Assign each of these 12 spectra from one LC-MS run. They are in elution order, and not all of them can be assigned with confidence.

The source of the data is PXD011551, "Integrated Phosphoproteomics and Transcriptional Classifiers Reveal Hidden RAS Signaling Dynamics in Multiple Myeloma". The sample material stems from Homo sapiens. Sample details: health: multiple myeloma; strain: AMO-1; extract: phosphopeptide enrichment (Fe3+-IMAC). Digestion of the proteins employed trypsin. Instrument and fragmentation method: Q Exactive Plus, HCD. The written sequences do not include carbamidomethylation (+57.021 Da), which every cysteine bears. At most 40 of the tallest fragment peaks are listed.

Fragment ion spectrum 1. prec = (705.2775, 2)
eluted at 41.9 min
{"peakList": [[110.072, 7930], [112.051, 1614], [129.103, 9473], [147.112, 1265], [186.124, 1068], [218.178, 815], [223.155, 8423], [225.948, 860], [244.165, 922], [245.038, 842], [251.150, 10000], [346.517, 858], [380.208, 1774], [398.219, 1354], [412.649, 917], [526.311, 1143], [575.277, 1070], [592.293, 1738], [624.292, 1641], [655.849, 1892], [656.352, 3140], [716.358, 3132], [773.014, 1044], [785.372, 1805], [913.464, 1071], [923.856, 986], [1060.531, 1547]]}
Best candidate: KGS(+79.97)GDYM(+15.99)PM(+15.99)SPK - tentative; alternatively KGSGDY(+79.97)M(+15.99)PM(+15.99)SPK - doubtful; alternatively KGSGDYM(+15.99)PM(+15.99)S(+79.97)PK - doubtful
The site of the modification is ambiguous.
Source protein: Insulin receptor substrate 1 (IRS1, P35568) | Protein positions: 627-638 | Observed mass: 1408.540 Da
Fragment assignments under the best match: 129.103 [y1-H2O] | 147.112 [y1] | 186.124 [b2] | 244.165 [y2] | 575.277 [y5]

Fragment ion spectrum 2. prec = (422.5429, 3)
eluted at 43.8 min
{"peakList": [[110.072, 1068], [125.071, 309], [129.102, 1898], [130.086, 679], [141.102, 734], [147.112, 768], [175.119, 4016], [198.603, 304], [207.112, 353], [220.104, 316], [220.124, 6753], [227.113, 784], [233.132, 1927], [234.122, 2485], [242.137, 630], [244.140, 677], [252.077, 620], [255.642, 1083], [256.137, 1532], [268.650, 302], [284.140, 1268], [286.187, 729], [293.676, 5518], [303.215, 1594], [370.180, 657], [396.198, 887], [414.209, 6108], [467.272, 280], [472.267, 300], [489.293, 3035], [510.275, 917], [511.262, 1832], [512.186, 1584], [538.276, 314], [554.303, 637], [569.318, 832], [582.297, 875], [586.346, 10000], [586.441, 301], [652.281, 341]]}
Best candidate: SRTS(+79.97)PAPWKR - fairly confident; alternatively SRT(+79.97)SPAPWKR - doubtful
The site of the modification is ambiguous.
Source protein: Serine/arginine repetitive matrix protein 2 (SRRM2, Q9UQ35) | Protein positions: 1854-1863 | Observed mass: 1264.607 Da
Fragment assignments under the best match: 175.119 [y1] | 227.113 [b2-NH3] | 244.140 [b2] | 256.137 [b5-H3PO4++] | 284.140 [int. PW] | 286.187 [y2-NH3] | 293.676 [y4++] | 303.215 [y2] | 414.209 [b4-H3PO4] | 472.267 [y3-NH3] | 489.293 [y3] | 511.262 [b5-H3PO4] | 512.186 [b4] | 569.318 [y4-NH3] | 582.297 [b6-H3PO4] | 586.346 [y4]

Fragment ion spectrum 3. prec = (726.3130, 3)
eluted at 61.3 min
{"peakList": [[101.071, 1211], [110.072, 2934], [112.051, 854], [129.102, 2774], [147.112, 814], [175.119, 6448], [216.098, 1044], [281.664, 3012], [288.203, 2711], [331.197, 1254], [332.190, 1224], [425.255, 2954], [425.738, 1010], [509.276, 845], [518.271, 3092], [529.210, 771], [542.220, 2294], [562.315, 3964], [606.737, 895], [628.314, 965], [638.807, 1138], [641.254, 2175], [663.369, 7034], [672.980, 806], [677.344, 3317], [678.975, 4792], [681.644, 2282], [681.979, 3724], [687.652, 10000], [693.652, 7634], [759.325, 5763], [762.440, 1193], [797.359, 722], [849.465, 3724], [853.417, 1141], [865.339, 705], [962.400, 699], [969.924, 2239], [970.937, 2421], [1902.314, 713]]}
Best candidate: REEQTDTS(+79.97)DGESVTHHIR - leaning; alternatively REEQTDT(+79.97)SDGESVTHHIR - doubtful
The site of the modification is ambiguous.
Source protein: Guanine nucleotide-binding protein-like 1 (GNL1, P36915) | Protein positions: 44-61 | Observed mass: 2175.917 Da
Fragment assignments under the best match: 101.071 [immonium Q] | 110.072 [immonium H] | 175.119 [y1] | 281.664 [y4++] | 288.203 [y2] | 332.190 [y5++] | 425.255 [y3] | 518.271 [y9++] | 562.315 [y4] | 663.369 [y5] | 693.652 [p-H3PO4+++] | 759.325 [b6] | 762.440 [y6] | 849.465 [y7]

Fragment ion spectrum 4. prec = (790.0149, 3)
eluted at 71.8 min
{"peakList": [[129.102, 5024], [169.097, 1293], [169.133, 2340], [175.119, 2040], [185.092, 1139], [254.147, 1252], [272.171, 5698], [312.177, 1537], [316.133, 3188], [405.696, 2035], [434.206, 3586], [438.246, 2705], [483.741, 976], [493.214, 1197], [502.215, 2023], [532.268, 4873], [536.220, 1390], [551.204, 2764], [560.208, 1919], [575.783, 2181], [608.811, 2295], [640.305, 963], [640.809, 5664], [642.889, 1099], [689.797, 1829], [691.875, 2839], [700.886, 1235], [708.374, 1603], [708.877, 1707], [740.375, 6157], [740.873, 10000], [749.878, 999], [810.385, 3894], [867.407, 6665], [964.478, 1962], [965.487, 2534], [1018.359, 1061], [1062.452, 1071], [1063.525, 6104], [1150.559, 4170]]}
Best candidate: SSSPHSS(+79.97)PGNTVSPVGPGSQEHR - doubtful; alternatively SSS(+79.97)PHSSPGNTVSPVGPGSQEHR - doubtful; alternatively SSSPHS(+79.97)SPGNTVSPVGPGSQEHR - doubtful; alternatively SS(+79.97)SPHSSPGNTVSPVGPGSQEHR - doubtful
The site of the modification is ambiguous.
Observed mass: 2367.023 Da
Fragment assignments under the best match: 175.119 [y1] | 312.177 [y2] | 405.696 [y7++] | 434.206 [y8++] | 483.741 [y9++] | 532.268 [y10++] | 551.204 [b11-H2O++] | 560.208 [b11++] | 575.783 [y11++] | 810.385 [y7] | 867.407 [y8] | 1018.359 [b10] | 1063.525 [y10] | 1150.559 [y11]

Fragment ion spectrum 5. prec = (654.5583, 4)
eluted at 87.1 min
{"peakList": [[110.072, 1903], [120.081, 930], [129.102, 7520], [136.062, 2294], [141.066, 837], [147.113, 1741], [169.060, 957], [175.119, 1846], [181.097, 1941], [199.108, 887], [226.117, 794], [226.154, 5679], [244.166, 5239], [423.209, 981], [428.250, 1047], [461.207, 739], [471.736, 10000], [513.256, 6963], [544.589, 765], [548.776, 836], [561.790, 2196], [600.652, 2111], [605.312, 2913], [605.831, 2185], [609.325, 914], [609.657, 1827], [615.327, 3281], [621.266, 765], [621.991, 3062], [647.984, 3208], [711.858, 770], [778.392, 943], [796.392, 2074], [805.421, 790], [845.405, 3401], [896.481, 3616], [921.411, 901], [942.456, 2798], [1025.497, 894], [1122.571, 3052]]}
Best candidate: KTHSAASSS(+79.97)QGASVNPEPLHSSLDK - doubtful; alternatively KTHSAAS(+79.97)SSQGASVNPEPLHSSLDK - doubtful; alternatively KTHSAASS(+79.97)SQGASVNPEPLHSSLDK - doubtful; alternatively KTHS(+79.97)AASSSQGASVNPEPLHSSLDK - doubtful
The site of the modification is ambiguous.
Observed mass: 2614.204 Da
Fragment assignments under the best match: 110.072 [immonium H] | 129.102 [y1-H2O] | 147.113 [y1] | 561.790 [y10++] | 711.858 [y13++] | 896.481 [y8] | 1122.571 [y10]

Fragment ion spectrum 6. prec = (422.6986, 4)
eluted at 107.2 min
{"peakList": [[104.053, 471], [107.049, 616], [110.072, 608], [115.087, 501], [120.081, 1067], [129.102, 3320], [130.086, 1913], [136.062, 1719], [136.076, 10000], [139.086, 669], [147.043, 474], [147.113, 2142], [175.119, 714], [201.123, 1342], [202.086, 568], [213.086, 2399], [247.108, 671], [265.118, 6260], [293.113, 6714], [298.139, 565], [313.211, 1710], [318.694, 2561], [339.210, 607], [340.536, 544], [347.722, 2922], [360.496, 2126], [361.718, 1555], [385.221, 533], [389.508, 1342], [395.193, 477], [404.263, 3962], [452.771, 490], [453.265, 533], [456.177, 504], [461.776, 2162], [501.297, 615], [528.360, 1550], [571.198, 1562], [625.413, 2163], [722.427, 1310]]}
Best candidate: YEYDPDIS(+79.97)PPRKK - confident
Source protein: BUD13 homolog (BUD13, Q9BRD0) | Protein positions: 318-330 | Observed mass: 1686.765 Da
Fragment assignments: 129.102 [y1-H2O] | 130.086 [y1-NH3] | 136.076 [immonium Y] | 147.113 [y1] | 213.086 [int. DP] | 265.118 [a2] | 293.113 [b2] | 313.211 [y5++] | 347.722 [y6-H3PO4++] | 404.263 [y7-H3PO4++] | 456.177 [b3] | 461.776 [y8-H3PO4++] | 528.360 [y4] | 571.198 [b4] | 625.413 [y5]

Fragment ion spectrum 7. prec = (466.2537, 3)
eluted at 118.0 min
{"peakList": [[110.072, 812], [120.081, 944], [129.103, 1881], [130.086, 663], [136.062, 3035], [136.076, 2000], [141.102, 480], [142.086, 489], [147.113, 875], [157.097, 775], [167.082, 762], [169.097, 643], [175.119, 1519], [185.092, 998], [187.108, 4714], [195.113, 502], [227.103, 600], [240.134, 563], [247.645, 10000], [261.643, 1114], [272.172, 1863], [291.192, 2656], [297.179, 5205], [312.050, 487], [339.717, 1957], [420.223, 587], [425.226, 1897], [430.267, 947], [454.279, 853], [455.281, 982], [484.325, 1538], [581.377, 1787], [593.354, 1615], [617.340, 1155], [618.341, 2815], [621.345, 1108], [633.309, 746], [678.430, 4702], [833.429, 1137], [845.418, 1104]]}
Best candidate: RGAAS(+79.97)PVPPPLVR - confident
Source protein: Dual specificity phosphatase 28 (DUSP28, Q4G0W2) | Protein positions: 9-21 | Observed mass: 1395.739 Da
Fragment assignments: 175.119 [y1] | 261.643 [b6-H3PO4++] | 291.192 [y5++] | 339.717 [y6++] | 425.226 [b5-H3PO4] | 484.325 [y4] | 581.377 [y5] | 621.345 [b7-H3PO4] | 678.430 [y6]

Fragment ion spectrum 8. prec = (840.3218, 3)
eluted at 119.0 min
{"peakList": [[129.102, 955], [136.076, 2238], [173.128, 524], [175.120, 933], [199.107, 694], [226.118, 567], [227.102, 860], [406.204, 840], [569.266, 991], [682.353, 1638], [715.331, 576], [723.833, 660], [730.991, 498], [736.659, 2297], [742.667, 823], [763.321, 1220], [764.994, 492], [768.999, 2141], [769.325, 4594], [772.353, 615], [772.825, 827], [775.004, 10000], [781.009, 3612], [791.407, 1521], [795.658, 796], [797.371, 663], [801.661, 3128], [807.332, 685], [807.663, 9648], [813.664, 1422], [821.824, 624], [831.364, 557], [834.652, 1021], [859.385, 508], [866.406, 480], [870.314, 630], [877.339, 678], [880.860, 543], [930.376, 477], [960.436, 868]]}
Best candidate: DGYGGSRDS(+79.97)YSSSRS(+79.97)DLYSSGR - doubtful; alternatively DGYGGSRDS(+79.97)YSSS(+79.97)RSDLYSSGR - doubtful; alternatively DGYGGSRDS(+79.97)YS(+79.97)SSRSDLYSSGR - doubtful; alternatively DGYGGSRDS(+79.97)YSS(+79.97)SRSDLYSSGR - doubtful
The site of the modification is ambiguous.
Observed mass: 2517.944 Da
Fragment assignments under the best match: 136.076 [immonium Y] | 175.120 [y1] | 406.204 [y4] | 569.266 [y5] | 682.353 [y6] | 723.833 [y13-H3PO4++] | 772.825 [y13++] | 797.371 [y7] | 807.332 [y14-H3PO4++] | 807.663 [p-H3PO4+++] | 834.652 [p-NH3+++] | 866.406 [y8-H3PO4] | 870.314 [b16-H3PO4++] | 877.339 [b9-H3PO4]

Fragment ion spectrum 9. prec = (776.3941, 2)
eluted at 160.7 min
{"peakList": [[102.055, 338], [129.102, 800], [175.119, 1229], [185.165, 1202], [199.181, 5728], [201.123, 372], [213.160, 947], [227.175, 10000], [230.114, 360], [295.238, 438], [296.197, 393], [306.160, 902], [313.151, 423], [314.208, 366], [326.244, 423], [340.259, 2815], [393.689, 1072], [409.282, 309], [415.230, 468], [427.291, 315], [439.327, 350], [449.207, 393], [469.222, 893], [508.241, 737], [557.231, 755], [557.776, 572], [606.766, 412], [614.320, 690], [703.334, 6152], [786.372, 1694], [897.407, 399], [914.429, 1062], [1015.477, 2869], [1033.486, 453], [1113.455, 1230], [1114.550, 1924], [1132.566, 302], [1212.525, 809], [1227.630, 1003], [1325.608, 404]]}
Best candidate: ILIVTQT(+79.97)PHYMR - confident
Source protein: La-related protein 1 (LARP1, Q6PKG0) | Protein positions: 643-654 | Observed mass: 1550.774 Da
Fragment assignments: 175.119 [y1] | 185.165 [int. IV-CO] | 199.181 [a2] | 201.123 [int. VT] | 213.160 [int. IV] | 227.175 [b2] | 230.114 [int. TQ] | 296.197 [int. IVT-H2O] | 306.160 [y2] | 314.208 [int. IVT] | 326.244 [int. LIV] | 340.259 [b3] | 393.689 [y6-H3PO4++] | 427.291 [int. LIVT] | 439.327 [b4] | 469.222 [y3] | 508.241 [y8-H3PO4++] | 557.231 [y8++] | 557.776 [y9-H3PO4++] | 606.766 [y9++] | 614.320 [y10-H3PO4++] | 703.334 [y5] | 786.372 [y6-H3PO4] | 914.429 [y7-H3PO4] | 1015.477 [y8-H3PO4] | 1113.455 [y8] | 1114.550 [y9-H3PO4] | 1212.525 [y9] | 1227.630 [y10-H3PO4] | 1325.608 [y10]

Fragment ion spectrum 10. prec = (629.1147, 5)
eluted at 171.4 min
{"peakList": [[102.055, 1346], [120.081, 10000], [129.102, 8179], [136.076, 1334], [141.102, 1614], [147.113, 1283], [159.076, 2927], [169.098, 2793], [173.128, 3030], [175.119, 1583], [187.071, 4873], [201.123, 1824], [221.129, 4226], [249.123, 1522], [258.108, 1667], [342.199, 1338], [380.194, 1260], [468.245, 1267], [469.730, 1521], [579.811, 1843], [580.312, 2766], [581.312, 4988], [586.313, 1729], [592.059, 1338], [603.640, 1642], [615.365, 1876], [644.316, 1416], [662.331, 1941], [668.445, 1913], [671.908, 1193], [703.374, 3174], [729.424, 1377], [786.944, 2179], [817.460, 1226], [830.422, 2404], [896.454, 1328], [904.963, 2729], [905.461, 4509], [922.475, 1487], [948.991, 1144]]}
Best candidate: AKSPMFPALGEAS(+79.97)SDDDLFQSAKPKPAKK - leaning; alternatively AKSPMFPALGEASS(+79.97)DDDLFQSAKPKPAKK - doubtful
The site of the modification is ambiguous.
Observed mass: 3140.537 Da
Fragment assignments under the best match: 102.055 [immonium E] | 120.081 [immonium F] | 129.102 [y1-H2O] | 147.113 [y1] | 258.108 [int. GEA] | 380.194 [b7++] | 468.245 [int. PALGE] | 615.365 [y11++] | 644.316 [b6-H2O] | 662.331 [b6] | 668.445 [y6] | 671.908 [y12++] | 729.424 [y13++] | 786.944 [y14++] | 830.422 [b8] | 922.475 [y17-H3PO4++]

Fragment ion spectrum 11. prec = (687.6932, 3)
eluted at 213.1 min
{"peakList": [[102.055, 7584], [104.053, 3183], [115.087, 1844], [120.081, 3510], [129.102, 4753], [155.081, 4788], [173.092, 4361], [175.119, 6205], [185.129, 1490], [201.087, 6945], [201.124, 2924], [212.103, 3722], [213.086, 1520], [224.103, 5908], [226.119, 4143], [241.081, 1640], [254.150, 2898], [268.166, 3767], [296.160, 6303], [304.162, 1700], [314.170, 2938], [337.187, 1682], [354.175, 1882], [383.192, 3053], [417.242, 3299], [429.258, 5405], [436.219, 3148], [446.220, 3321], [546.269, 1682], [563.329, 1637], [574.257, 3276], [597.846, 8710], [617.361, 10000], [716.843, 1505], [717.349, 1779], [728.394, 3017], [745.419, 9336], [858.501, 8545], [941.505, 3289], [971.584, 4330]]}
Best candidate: EALASLPSS(+79.97)PGLLQSLLER - fairly confident; alternatively EALASLPS(+79.97)SPGLLQSLLER - doubtful
The site of the modification is ambiguous.
Source protein: Lysine-specific demethylase 5C (KDM5C, P41229) | Protein positions: 889-907 | Observed mass: 2060.058 Da
Fragment assignments under the best match: 102.055 [a1] | 155.081 [int. PG] | 173.092 [a2] | 175.119 [y1] | 185.129 [int. AL] | 201.087 [b2] | 201.124 [int. SL] | 268.166 [int. PGL] | 296.160 [b3-H2O] | 304.162 [y2] | 314.170 [b3] | 417.242 [y3] | 563.329 [y10++] | 597.846 [y11-H3PO4++] | 617.361 [y5] | 728.394 [y6-NH3] | 745.419 [y6] | 858.501 [y7] | 971.584 [y8]

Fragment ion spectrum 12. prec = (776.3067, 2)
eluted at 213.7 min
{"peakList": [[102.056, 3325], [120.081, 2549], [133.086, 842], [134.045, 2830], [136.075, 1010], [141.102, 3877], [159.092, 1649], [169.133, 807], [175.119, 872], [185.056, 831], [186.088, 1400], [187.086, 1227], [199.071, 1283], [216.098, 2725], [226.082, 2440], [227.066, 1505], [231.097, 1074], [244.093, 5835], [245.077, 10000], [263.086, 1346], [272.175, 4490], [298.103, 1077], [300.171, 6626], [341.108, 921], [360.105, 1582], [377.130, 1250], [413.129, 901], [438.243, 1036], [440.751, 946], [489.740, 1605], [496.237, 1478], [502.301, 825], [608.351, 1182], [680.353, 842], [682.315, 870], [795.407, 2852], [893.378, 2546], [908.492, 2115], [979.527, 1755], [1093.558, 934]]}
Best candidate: IWLS(+79.97)TET(+79.97)LANED - tentative; alternatively IWLST(+79.97)ET(+79.97)LANED - doubtful; alternatively IWLS(+79.97)T(+79.97)ETLANED - doubtful
The site of the modification is ambiguous.
Source protein: Myotubularin-related protein 10 (MTMR10, Q9NXD2) | Protein positions: 766-777 | Observed mass: 1550.599 Da
Fragment assignments under the best match: 102.056 [immonium E] | 134.045 [y1] | 159.092 [immonium W] | 245.077 [y2-H2O] | 263.086 [y2] | 272.175 [a2] | 300.171 [b2] | 360.105 [y3-NH3] | 377.130 [y3] | 893.378 [b7-H3PO4]